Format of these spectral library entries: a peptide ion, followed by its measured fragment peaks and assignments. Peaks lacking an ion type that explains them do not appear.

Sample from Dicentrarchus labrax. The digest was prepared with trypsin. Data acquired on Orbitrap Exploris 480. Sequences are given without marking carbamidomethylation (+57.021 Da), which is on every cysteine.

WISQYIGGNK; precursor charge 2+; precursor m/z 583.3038
[979.521, 19.7] "y9"
[866.436, 89.0] "y8"
[849.416, 5.6] "y8-NH3"
[779.401, 7.9] "y7"
[762.380, 7.9] "y7-NH3"
[651.346, 19.7] "y6"
[492.247, 4.1] "int(ISQY)"
[488.283, 16.2] "y5"
[379.161, 12.4] "int(SQY)"
[375.198, 32.5] "y4"
[318.177, 7.2] "y3"
[300.171, 10.6] "b2"
[272.176, 100.0] "a2"
[261.156, 3.9] "y2"
[216.098, 16.3] "int(SQ)"
[159.092, 42.5] "imm(W)"
[147.113, 8.9] "y1"
[136.075, 8.9] "imm(Y)"
[130.086, 5.4] "y1-NH3"
[129.102, 22.4] "y1-H2O"
How sure: 99%

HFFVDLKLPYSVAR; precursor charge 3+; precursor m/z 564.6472
[805.456, 22.4] "y7"
[759.383, 18.8] "b6"
[692.373, 100.0] "y6"
[646.299, 20.4] "b5"
[595.322, 14.2] "y5"
[531.271, 4.5] "b4"
[500.783, 6.5] "b8(2+)"
[491.780, 5.4] "b8-H2O(2+)"
[414.193, 5.5] "b3-H2O"
[346.690, 20.4] "y6(2+)"
[285.135, 22.5] "b2"
[257.140, 14.2] "a2"
[242.187, 6.6] "int(LK)"
[175.119, 14.7] "y1"
[136.076, 12.3] "imm(Y)"
[120.081, 18.2] "imm(F)"
How sure: 99%

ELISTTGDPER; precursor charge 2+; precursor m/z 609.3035
[975.474, 34.9] "y9"
[862.389, 100.0] "y8"
[844.375, 6.3] "y8-H2O"
[775.357, 33.3] "y7"
[674.310, 31.0] "y6"
[573.262, 19.9] "y5"
[516.242, 4.1] "y4"
[425.239, 5.0] "b4-H2O"
[401.214, 75.7] "y3"
[384.187, 6.2] "y3-NH3"
[356.218, 4.4] "b3"
[338.207, 7.0] "b3-H2O"
[243.134, 56.5] "b2"
[225.123, 12.2] "b2-H2O"
[215.139, 70.6] "a2"
[201.123, 9.1] "int(IS)"
[175.119, 14.5] "y1"
[173.128, 8.1] "int(IS-CO)"
How sure: 99%

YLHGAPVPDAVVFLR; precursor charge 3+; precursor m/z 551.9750
[916.524, 31.8] "y8"
[819.472, 36.3] "y7"
[738.397, 33.3] "b7"
[704.449, 28.0] "y6"
[633.414, 17.1] "y5"
[542.273, 33.7] "b5"
[534.346, 46.1] "y4"
[471.240, 10.9] "b4"
[458.766, 16.4] "y8(2+)"
[435.272, 20.3] "y3"
[414.211, 10.8] "b3"
[320.166, 14.9] "b6(2+)"
[288.203, 13.3] "y2"
[284.124, 13.9] "int(PDA)"
[213.087, 29.1] "int(PD)"
[185.092, 18.9] "int(PD-CO)"
[175.119, 38.2] "y1"
[136.076, 100.0] "imm(Y)"
[120.081, 73.0] "imm(F)"
How sure: 99%

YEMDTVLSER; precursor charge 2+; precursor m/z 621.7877
[1079.506, 15.1] "y9"
[1061.497, 4.8] "y9-H2O"
[950.462, 64.1] "y8"
[932.455, 5.4] "y8-H2O"
[819.423, 29.5] "y7"
[704.395, 22.3] "y6"
[603.352, 10.9] "y5"
[504.278, 14.8] "y4"
[391.194, 9.3] "y3"
[293.113, 35.9] "b2"
[265.118, 52.1] "a2"
[201.123, 8.9] "int(TV)"
[183.113, 4.6] "int(TV-H2O)"
[175.119, 21.1] "y1"
[136.076, 100.0] "imm(Y)"
How sure: 99%